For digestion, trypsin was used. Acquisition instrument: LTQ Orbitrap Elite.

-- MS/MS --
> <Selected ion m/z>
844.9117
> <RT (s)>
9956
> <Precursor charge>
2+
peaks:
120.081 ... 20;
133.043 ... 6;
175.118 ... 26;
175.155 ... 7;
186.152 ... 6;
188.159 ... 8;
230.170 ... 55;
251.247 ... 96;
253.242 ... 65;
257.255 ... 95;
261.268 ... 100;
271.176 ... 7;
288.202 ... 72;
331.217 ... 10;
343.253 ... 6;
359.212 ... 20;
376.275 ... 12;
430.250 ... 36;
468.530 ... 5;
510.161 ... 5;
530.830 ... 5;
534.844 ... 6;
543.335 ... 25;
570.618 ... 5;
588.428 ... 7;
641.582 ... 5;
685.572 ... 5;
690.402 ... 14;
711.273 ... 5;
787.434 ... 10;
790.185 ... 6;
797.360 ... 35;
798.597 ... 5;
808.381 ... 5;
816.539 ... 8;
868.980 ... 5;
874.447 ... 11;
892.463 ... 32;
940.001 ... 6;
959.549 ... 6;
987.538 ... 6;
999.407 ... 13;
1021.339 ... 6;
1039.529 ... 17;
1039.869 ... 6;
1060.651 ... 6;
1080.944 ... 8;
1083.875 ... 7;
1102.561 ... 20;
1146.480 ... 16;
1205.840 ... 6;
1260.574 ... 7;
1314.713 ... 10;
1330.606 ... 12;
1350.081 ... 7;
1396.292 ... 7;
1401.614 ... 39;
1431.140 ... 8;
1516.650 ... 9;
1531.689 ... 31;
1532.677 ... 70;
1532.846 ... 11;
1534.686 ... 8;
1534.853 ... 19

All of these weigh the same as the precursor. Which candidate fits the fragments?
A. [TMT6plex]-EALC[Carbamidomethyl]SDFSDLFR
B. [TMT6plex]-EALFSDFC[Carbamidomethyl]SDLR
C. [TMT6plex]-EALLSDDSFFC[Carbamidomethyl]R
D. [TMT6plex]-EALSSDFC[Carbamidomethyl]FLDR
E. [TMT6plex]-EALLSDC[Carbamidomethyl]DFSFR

Option B. Matched b and y fragment ions: 6 for A, 13 for B, 6 for C, 6 for D and 6 for E.

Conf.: near certain
Marked peaks: 120.081 = imm(F) | 133.043 = imm(C(cam)) | 175.118 = y1 | 230.170 = tag ion | 271.176 = y2-NH3 | 288.202 = y2 | 331.217 = a1 | 359.212 = b1 | 430.250 = b2 | 510.161 = int. SDFC[Carbamidomethyl] | 543.335 = b3 | 690.402 = b4 | 797.360 = y6 | 874.447 = b6-H2O | 892.463 = b6 | 999.407 = y8 | 1039.529 = b7 | 1146.480 = y9 | 1330.606 = y11 | 1401.614 = b10